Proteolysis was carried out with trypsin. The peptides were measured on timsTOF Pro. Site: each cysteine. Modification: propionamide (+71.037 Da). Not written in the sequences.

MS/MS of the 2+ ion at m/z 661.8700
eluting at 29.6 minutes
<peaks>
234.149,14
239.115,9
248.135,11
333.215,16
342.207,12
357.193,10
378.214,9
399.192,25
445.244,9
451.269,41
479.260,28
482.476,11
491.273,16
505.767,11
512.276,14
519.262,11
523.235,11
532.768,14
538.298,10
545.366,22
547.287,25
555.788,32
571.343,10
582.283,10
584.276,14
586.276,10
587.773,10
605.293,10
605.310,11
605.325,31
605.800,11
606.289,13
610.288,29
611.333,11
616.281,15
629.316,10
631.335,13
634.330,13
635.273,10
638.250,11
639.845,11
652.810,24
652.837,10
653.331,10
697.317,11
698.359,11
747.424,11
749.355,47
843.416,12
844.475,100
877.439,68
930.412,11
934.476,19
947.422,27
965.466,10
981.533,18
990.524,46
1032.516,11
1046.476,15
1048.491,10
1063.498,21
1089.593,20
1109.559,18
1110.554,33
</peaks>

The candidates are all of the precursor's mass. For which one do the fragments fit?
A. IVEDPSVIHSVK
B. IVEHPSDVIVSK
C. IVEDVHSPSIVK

B, IVEHPSDVIVSK.

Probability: 0.99
Annotation:
mz,ion
234.15,y2
333.22,y3
545.37,y5
747.42,y7
844.48,y8
981.53,y9
491.27,y9^2+
555.79,y10^2+
605.33,y11^2+
342.21,b3
479.26,b4
877.44,b8
990.52,b9
1089.59,b10
547.29,y10-17^2+
451.27,a4